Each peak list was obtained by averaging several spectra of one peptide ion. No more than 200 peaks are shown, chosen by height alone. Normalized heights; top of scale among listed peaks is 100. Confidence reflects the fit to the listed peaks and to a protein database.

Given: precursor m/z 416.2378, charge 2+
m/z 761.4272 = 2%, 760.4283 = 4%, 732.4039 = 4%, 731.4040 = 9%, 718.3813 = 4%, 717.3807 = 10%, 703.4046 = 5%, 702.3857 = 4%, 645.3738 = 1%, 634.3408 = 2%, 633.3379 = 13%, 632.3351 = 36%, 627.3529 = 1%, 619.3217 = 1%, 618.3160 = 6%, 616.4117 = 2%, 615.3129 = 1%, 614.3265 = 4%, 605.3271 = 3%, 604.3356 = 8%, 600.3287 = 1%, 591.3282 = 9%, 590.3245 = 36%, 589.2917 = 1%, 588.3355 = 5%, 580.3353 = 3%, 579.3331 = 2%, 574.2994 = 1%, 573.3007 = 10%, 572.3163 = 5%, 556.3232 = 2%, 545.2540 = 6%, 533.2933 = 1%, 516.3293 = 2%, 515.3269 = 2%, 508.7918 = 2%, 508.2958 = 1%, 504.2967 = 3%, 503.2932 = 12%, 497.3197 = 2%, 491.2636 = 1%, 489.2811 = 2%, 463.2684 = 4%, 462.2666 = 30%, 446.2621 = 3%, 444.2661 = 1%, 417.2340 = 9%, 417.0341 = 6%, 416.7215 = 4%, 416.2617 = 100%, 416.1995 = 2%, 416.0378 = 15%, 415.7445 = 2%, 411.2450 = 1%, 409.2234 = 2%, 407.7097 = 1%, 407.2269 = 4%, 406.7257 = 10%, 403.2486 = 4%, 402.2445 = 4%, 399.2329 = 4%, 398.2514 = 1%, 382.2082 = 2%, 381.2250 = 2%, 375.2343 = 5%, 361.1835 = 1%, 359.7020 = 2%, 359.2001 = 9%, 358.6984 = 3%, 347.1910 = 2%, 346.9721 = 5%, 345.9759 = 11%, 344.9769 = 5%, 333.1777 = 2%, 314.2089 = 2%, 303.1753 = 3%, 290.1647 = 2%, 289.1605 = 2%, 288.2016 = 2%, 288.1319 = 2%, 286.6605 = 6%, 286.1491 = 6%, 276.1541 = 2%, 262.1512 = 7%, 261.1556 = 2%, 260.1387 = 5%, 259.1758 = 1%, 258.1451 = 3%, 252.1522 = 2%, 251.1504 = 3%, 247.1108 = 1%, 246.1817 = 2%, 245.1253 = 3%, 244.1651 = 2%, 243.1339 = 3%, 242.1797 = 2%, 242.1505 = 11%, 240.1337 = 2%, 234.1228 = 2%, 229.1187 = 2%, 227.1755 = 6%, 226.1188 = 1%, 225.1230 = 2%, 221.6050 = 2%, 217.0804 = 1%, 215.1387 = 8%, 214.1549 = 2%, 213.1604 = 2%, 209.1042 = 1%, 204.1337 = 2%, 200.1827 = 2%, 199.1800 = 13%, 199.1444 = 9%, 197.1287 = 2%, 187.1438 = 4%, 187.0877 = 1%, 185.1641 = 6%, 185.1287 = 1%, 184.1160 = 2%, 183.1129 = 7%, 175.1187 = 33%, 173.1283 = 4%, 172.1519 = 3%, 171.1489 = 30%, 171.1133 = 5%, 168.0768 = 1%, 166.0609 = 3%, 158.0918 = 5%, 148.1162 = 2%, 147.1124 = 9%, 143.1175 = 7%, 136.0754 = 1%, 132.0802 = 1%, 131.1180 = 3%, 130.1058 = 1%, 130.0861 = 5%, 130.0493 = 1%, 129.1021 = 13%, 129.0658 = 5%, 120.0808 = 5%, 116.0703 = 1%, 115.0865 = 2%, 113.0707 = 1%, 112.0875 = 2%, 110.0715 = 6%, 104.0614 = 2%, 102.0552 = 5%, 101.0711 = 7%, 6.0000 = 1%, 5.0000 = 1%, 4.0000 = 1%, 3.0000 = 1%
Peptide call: AGIQSISR
Assignment confidence: 0.99
Theoretical neutral mass: 830.4610 Da
Matched intensity: 24%
Cleavages seen: 7 of 7
Source protein: Glutamate/aspartate import permease protein GltK (gltK, P0AER5)
Protein positions: 118-125
Taxon: Escherichia coli
Peak annotations: y1+ = 175.1187, y2+ = 262.1512, y3+ = 375.2343, y4+ = 462.2666, y5+ = 590.3245, y6+ = 703.4046, y7+ = 760.4283, b2+ = 129.0658, b3+ = 242.1505, y1-NH3+ = 158.0918, y2-NH3+ = 245.1253, y5-H2O+ = 572.3163, y5-NH3+ = 573.3007, y5-H2O++ = 286.6605, a2+ = 101.0711, a3+ = 214.1549, imm R-NH3 = 112.0875, y4+ isotope = 463.2684, y5-NH3+ isotope = 574.2994, y5+ isotope = 591.3282, y7+ isotope = 761.4272

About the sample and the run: Species: Escherichia coli. Acquired with HCD fragmentation.